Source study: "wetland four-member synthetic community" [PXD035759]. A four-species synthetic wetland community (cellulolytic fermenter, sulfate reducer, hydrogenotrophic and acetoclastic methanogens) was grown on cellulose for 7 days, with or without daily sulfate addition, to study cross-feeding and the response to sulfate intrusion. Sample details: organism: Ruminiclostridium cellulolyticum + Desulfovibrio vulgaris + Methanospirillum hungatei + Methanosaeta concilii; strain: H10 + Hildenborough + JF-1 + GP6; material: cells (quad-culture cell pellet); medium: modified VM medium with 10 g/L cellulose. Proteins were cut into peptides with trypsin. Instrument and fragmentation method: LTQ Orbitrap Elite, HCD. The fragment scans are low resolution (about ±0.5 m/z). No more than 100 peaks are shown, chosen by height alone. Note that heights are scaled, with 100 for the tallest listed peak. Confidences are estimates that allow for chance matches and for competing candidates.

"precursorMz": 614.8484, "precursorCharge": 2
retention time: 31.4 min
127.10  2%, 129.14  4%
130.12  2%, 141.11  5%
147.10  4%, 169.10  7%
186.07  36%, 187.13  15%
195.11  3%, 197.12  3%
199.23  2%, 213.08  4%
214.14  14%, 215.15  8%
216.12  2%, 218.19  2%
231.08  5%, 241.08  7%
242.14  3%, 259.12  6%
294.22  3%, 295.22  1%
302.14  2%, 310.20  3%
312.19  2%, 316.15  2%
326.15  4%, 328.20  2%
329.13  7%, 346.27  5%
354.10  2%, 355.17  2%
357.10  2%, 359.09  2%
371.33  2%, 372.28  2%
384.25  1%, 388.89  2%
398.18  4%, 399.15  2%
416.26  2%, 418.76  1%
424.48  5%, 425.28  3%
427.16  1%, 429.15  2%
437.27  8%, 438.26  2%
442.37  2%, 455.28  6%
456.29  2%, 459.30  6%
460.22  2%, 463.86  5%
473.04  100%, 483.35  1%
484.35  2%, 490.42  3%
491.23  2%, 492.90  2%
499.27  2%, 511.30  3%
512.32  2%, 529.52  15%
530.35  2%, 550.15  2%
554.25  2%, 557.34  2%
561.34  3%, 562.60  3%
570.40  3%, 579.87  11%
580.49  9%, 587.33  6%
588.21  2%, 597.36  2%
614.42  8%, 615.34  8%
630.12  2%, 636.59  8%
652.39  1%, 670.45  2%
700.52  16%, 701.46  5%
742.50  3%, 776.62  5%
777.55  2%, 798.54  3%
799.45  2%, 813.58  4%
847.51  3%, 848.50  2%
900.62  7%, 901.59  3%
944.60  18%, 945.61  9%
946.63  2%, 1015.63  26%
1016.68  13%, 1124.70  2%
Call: NVDSIIQIQAK
Conf.: 0.99
Modified residues: none
Formula: C53H93N15O18
Matched intensity: 33%
Cleavages seen: 9 of 10
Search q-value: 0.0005
Source protein: Methyl-accepting chemotaxis sensory transducer (Ccel_2874, B8I868)
Position in protein: 733-743
Taxon: Ruminiclostridium cellulolyticum
Measured neutral mass: 1227.682 Da
Residues the ladder does not order: N1-V2
Annotated peaks:
y1-H2O 129.14
y1 147.10
a2 186.07
b2-NH3 197.12
b2 214.14
y2 218.19
y5++ 294.22
b3-NH3 312.19
y3-H2O 328.20
b3 329.13
y3 346.27
b4-H2O 398.18
b4 416.26
y4 459.30
y4 isotope 460.22
b5-H2O 511.30
y5-NH3 570.40
y5 587.33
y5 isotope 588.21
y6 700.52
y6 isotope 701.46
y7 813.58
y8 900.62
y8 isotope 901.59
y9 1015.63
y9 isotope 1016.68